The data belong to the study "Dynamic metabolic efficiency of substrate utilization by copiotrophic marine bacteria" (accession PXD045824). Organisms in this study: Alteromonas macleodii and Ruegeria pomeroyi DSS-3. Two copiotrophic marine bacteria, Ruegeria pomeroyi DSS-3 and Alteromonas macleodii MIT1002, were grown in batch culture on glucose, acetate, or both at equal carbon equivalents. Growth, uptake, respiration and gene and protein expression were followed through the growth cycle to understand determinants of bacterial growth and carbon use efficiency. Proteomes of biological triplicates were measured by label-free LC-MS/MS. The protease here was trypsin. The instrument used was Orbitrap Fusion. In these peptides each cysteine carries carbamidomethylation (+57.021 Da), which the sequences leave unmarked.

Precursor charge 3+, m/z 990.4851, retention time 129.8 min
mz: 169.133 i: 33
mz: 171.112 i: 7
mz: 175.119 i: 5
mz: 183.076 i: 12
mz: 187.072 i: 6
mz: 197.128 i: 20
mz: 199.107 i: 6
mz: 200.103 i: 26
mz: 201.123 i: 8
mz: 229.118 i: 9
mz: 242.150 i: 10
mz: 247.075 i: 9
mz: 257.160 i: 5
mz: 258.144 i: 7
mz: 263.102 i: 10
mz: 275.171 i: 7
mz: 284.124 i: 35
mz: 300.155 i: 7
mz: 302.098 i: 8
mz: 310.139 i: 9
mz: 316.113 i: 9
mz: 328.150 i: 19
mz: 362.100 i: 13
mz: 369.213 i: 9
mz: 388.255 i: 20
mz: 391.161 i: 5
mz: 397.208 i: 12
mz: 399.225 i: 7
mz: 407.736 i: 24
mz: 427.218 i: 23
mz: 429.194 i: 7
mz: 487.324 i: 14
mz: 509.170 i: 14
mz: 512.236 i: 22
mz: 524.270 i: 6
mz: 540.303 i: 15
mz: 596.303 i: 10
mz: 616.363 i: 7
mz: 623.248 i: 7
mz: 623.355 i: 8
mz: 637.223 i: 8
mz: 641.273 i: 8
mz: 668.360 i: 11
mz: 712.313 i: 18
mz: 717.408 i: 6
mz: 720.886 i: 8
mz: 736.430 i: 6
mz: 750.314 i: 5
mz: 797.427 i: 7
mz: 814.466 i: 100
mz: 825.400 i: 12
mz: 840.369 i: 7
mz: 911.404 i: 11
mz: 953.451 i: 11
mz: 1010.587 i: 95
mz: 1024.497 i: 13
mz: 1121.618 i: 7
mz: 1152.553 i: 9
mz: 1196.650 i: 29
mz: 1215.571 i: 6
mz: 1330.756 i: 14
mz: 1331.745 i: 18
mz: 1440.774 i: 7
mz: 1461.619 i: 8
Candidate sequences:
1) AQPADIDEALQFDMDLGEPVPTEVLQK [0.99]
Calculated monoisotopic mass: 2968.4376 Da | Share of listed intensity explained: 82% | Protein: Transcriptional regulator, MerR family (SPO2496, Q5LQJ3) | Taxon: Ruegeria pomeroyi | Stretches of unproven order: A1-Q2, P3-I6, D7-E8, F12-L16, G17-E18, P19-V20, Q26-K27
What each peak is:
169.13: PV-28 internal
171.11: LG internal
183.08: b2-17
187.07: AD internal
197.13: PV internal
199.11: PT internal
200.10: b2
201.12: DI-28 internal
229.12: DI internal
242.15: LQ internal
247.08: DM internal
257.16: y2-18
258.14: y2-17
263.10: FD internal
275.17: y2
284.12: PAD internal
300.16: ADI internal
310.14: PTE-18 internal
316.11: DEA internal
328.15: PTE internal
362.10: DMD internal
388.26: y3
391.16: QFD internal
397.21: PADI internal
399.23: y7-17^2
407.74: y7^2
427.22: VPTE internal
429.19: IDEA internal
487.32: y4
509.17: FDMD internal
512.24: PADID internal
524.27: PVPTE internal
540.30: PTEVL internal
596.30: b6
616.36: y5
641.27: PADIDE internal
668.36: PTEVLQ internal
717.41: y6
814.47: y7
840.37: b8
911.40: b9
1010.59: y9
1024.50: b10
1121.62: y10-18
1152.55: b11
1196.65: y11